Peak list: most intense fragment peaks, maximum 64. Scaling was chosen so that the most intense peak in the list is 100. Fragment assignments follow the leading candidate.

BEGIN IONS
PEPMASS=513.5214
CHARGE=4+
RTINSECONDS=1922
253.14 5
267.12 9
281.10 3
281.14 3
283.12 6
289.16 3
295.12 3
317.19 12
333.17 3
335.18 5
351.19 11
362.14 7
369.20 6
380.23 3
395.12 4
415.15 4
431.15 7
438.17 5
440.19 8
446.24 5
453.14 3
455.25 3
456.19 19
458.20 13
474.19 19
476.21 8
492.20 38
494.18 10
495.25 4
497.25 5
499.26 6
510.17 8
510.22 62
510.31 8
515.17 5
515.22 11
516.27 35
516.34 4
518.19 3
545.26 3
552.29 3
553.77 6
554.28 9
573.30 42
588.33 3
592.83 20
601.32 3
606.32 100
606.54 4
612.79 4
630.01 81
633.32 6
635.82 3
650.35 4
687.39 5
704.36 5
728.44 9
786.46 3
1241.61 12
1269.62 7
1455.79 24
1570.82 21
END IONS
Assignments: 317.19 is y3 +AAR; 446.24 is y4 +E; 687.39 is y7 +GLA; 786.46 is y8 +V; 592.83 is y11++ +QNR; 650.35 is y12++ +D; 1455.79 is y13 +R; 1570.82 is y14 +D; 573.30 is y15+++ +F; 606.32 is y16+++ +V; 630.01 is y17+++ +A; 633.32 is b10++; 499.26 is y5-H2O; 335.18 is y7-H2O++
Call: YAVFDRDQNRVGLAEAAR
Confidence: 99%
Calculated monoisotopic mass: 2050.0344 Da
Error: +10.7 ppm
Bond coverage: 11 of 17
Source protein: Cathepsin D (Cadr_000030493, A0A5N4BY99)
Location: 392-409
Species: Camelus dromedarius
Precursor neutral mass: 2050.056 Da

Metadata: Organism of origin: Camelus dromedarius. Seasonal peptidomics of the dromedary camel supraoptic nucleus, part of a study linking hypothalamo-neurohypophyseal system adaptation to summer dehydration. Tissue extracts from summer (n=3) and winter (n=4) animals were pooled by season, fractionated by HPLC, and peptide-containing fractions were characterized by LC-MS/MS for qualitative comparison. Sample conditions: run type: fraction series; material: supraoptic nucleus; setting: summer; extract: aqueous 2,5-dihydroxybenzoic acid extract, C18 HPLC fraction. Which protease was used? None; the peptides were measured undigested. The mass spectrometer used for acquisition was impact HD.